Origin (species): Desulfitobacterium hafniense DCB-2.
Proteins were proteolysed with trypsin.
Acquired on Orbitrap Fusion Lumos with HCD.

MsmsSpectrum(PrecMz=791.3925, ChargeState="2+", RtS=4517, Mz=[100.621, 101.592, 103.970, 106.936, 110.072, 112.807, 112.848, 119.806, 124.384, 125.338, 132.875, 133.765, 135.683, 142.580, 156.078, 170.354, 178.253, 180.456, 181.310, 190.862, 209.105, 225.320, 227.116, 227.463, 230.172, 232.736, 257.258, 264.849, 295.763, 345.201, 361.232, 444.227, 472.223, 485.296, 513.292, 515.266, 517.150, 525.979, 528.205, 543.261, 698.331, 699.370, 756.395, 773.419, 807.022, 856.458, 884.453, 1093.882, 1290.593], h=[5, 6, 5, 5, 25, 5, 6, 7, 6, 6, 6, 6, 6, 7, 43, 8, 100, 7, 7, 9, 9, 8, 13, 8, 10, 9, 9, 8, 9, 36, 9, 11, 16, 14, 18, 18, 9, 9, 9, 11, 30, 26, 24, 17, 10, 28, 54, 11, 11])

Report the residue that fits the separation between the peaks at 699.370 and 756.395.
The interval measures 57.025 and matches glycine (G), residue mass 57.021.

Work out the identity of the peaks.
110.072  immonium H
156.078  y1
209.105  y2-H2O
227.116  y2
230.172  whole tag
345.201  b1
472.223  int PPYN
485.296  a3
513.292  b3
543.261  int PPYNA
698.331  y6
699.370  b4
756.395  b5
856.458  a6
884.453  b6

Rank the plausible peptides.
{"[+229.1629]-DPAWGQPPYNAH": "99%"}

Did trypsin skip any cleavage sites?
None were missed.

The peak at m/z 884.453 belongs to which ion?
m/z 884.453 represents b6, namely the first 6 residues (DPAWGQ), charge 1+.